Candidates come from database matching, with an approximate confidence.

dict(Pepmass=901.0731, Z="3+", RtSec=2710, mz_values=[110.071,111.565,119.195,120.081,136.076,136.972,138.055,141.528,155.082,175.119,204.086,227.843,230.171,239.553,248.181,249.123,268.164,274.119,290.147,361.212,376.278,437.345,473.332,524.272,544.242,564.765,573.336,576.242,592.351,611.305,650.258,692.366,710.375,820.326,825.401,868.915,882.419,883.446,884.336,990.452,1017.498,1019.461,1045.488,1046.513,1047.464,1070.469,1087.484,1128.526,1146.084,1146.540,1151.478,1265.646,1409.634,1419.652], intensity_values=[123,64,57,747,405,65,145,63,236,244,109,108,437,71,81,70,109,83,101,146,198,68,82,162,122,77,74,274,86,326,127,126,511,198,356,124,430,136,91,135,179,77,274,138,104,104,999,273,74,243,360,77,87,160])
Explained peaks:
- 175.119: y1 +R
- 290.147: y2 +D
- 650.258: y5 +C[Carbamidomethyl]AE
- 884.336: y7 +SM[Oxidation]
- 1151.478: y10 +PGL
- 576.242: y10^2
- 361.212: b1 +[TMT6plex]-M
- 524.272: b2 +Y
- 611.305: b3 +S
- 710.375: b4 +V
- 825.401: b5 +N[Deamidated]
- 882.419: b6 +G
- 1045.488: b7 +Y
- 1146.540: b8 +T
- 820.326: y7-CH4SO
- 1087.484: y10-CH4SO
- 544.242: y10-CH4SO^2
- 692.366: b4-H2O
- 1128.526: b8-H2O
- 1419.652: b11-H2O
- 1017.498: a7
- 155.082: int. PG
- 249.123: int. TF
- 268.164: int. LPG
- 120.081: immonium F
- 136.076: immonium Y
- 230.171: whole tag
Hits:
- [TMT6plex]-MYSVN[Deamidated]GYTFGSLPGLSM[Oxidation]C[Carbamidomethyl]AEDR - 55%
- [TMT6plex]-MYSVN[Deamidated]GYTFGSLP[Oxidation]GLSMC[Carbamidomethyl]AEDR - 40%
Species: Homo sapiens

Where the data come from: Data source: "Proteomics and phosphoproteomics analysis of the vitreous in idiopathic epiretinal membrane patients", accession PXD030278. Organism: Homo sapiens. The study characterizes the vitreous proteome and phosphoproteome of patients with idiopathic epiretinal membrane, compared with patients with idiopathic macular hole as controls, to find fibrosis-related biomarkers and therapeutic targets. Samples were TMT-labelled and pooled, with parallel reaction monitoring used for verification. The sample: material: vitreous humor. Proteins were subjected to digestion with trypsin. Measured on Orbitrap Exploris 480 (HCD).